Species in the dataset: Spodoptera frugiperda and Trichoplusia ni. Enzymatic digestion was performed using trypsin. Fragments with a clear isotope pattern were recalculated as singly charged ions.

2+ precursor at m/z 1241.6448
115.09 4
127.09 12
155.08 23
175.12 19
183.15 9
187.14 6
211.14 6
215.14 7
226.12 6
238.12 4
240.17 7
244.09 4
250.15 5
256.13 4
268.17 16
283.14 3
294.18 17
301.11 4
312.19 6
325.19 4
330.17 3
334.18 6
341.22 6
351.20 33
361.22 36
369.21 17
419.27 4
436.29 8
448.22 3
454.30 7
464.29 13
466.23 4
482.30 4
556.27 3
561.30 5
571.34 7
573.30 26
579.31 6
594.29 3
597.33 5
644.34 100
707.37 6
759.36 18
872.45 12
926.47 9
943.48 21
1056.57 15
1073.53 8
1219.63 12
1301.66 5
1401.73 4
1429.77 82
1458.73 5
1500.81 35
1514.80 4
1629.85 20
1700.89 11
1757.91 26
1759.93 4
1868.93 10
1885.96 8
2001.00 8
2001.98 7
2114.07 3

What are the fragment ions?
m/z 175.12: y1 +R
m/z 361.22: y3 +SV
m/z 573.30: y5 +PD
m/z 644.34: y6 +A
m/z 759.36: y7 +D
m/z 872.45: y8 +L
m/z 943.48: y9 +A
m/z 1056.57: y10 +L
m/z 1219.63: y11 +Y
m/z 1429.77: y13 +PL
m/z 1500.81: y14 +A
m/z 1629.85: y15 +E
m/z 1700.89: y16 +A
m/z 1757.91: y17 +G
m/z 1885.96: y18 +Q
m/z 2001.00: y19 +D
m/z 2114.07: y20 +I
m/z 155.08: b2 +GP
m/z 268.17: b3 +L
m/z 369.21: b4 +T
m/z 482.30: b5 +I
m/z 597.33: b6 +D
m/z 556.27: y5-NH3
m/z 1868.93: y18-NH3
m/z 250.15: b3-H2O
m/z 351.20: b4-H2O
m/z 464.29: b5-H2O
m/z 579.31: b6-H2O
m/z 707.37: b7-H2O
m/z 127.09: a2
m/z 240.17: a3
m/z 341.22: a4
m/z 454.30: a5
m/z 183.15: internal-PL-CO
m/z 187.14: internal-LT-CO
m/z 211.14: internal-PL
m/z 215.14: internal-LT
m/z 244.09: internal-DQ
m/z 294.18: internal-PLT-H2O
m/z 301.11: internal-DQG
m/z 312.19: internal-PLT
m/z 330.17: internal-TID

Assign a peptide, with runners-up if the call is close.
1. GPLTIDQGAEAPLYLALDAPDSVR, very strong